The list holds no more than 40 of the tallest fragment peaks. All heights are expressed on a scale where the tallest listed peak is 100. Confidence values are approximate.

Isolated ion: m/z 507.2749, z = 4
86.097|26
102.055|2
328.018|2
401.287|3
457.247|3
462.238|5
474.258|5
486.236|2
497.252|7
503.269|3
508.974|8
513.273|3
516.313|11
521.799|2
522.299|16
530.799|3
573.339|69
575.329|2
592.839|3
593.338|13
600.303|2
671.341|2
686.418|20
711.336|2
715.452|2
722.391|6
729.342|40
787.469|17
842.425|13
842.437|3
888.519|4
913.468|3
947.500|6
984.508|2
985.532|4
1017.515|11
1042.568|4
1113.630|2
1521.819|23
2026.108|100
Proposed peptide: DKPATSEIAAGPTTLGDLLR
Estimated probability: 99%
Monoisotopic mass: 2025.0742 Da
Error: -1.8 ppm
Matched intensity: 49%
From protein: 30S ribosomal protein S1 (rpsA, A0A5E6SFB1)
Residues: 538-557
Neutral mass: 2025.070 Da
Order taken from the database: D1-T5, G11-P12, L18-R20
Peaks accounted for: y3 = 401.29, y4 = 516.31, y5 = 573.34, y6 = 686.42, y7 = 787.47, y8 = 888.52, y10²⁺ = 521.80, y11 = 1113.63, y12²⁺ = 592.84, b5 = 513.27, b6 = 600.30, b7 = 729.34, b8 = 842.43, b9 = 913.47, b10 = 984.51, b7-H2O = 711.34, imm. L/I = 86.10, imm. E = 102.06

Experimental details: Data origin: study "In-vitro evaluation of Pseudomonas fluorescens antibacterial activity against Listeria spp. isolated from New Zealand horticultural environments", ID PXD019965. The sample was sourced from Pseudomonas fluorescens. Sample conditions: material: cells; medium: BHI broth; time: 24 h growth; extract: whole-cell lysate, tryptic digest. The digest was prepared with trypsin. Recorded on TripleTOF 6600.